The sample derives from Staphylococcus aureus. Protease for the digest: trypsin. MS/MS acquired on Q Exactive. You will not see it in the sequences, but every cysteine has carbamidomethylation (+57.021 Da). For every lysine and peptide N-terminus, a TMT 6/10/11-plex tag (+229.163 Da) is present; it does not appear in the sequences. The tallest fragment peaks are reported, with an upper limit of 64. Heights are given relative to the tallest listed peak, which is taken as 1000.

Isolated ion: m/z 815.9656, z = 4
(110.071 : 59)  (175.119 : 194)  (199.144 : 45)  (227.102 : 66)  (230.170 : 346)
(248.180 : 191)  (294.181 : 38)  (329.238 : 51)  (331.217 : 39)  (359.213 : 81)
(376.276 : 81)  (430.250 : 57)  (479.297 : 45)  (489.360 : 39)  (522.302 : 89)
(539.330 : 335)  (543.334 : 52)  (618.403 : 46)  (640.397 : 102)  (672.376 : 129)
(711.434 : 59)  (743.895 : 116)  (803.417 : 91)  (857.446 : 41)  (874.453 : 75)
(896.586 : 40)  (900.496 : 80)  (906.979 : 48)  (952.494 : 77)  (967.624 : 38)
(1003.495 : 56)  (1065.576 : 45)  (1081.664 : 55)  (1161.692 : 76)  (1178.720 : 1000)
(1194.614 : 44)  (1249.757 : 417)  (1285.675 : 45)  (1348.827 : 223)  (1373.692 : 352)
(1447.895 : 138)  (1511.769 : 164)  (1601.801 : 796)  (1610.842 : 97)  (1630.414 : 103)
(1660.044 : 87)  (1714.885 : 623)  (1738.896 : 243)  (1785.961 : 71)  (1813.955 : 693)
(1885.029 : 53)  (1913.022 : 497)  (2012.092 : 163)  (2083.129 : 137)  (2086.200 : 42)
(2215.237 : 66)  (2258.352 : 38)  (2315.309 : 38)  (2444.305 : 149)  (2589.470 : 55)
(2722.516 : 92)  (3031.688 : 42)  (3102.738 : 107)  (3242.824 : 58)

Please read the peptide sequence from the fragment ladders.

Converting the precursor at m/z 815.9656 (4+) to neutral mass gives 3259.833 Da.

y ladder, starting at 19.018 for water plus a proton, read from the C-terminus:
y1 175.119: +156.101 = R
y? 539.330: +364.211 = a gap (residues unknown)
y? 896.586: +357.256 = K(+229.16)
y? 967.624: +71.038 = A
y? 1081.664: +114.040 = N
y? 1178.720: +97.056 = P
y? 1249.757: +71.037 = A
y? 1348.827: +99.070 = V
y? 1447.895: +99.068 = V
y? 1660.044: +212.149 = possibly L/I + V
y? 2258.352: +598.308 = a gap (residues unknown)
y? 2589.470: +331.118 = a gap (residues unknown)
From the final y ion to the whole peptide (MH+): 671.37 = a gap (residues unknown)

b-ion ladder, read starting at the N-terminus, from a single proton (1.007):
b1 359.213: +358.206 = E with the terminal +229.16
b2 430.250: +71.037 = A
b3 543.334: +113.084 = L/I
b4 672.376: +129.042 = E
b5 803.417: +131.041 = M
b6 874.453: +71.036 = A
b7 1003.495: +129.042 = E
b? 1373.692: +370.197 = a gap (residues unknown)
b? 1601.801: +228.109 = possibly D + L/I, or E + V, or M + P
b? 1714.885: +113.084 = L/I
b? 1813.955: +99.070 = V
b? 1913.022: +99.067 = V
b? 2012.092: +99.070 = V
b? 2083.129: +71.037 = A
b? 2722.516: +639.387 = a gap (residues unknown)

From these steps alone: EALEMAE[370.197 Da][228.109 Da]LVVVAPNAK[364.211 Da]R. Leu and Ile weigh the same, so both are written L.

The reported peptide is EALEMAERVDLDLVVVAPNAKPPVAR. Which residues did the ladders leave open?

370.197 Da is RVD, whose residues add up to 370.196.
228.109 Da is LD, whose residues add up to 228.111.
364.211 Da is PPVA, whose residues add up to 364.211.
Whole peptide: calculated 3259.837 Da, measured 3259.833.

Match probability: 99%
Fragment assignments: 175.119 -> y1, 199.144 -> int VV, 230.170 -> tag ion, 294.181 -> int PPV, 331.217 -> a1, 359.213 -> b1, 430.250 -> b2, 522.302 -> y5-NH3, 539.330 -> y5, 543.334 -> b3, 640.397 -> int PNAK, 672.376 -> b4, 743.895 -> b11 2+, 803.417 -> b5, 874.453 -> b6, 896.586 -> y6, 967.624 -> y7, 1003.495 -> b7, 1081.664 -> y8, 1161.692 -> y9-NH3, 1178.720 -> y9, 1249.757 -> y10, 1348.827 -> y11, 1373.692 -> b10, 1447.895 -> y12, 1601.801 -> b12, 1660.044 -> y14, 1714.885 -> b13, 1785.961 -> a14, 1813.955 -> b14, 1885.029 -> a15, 1913.022 -> b15, 2012.092 -> b16, 2083.129 -> b17, 2258.352 -> y19, 2589.470 -> y22, 2722.516 -> b21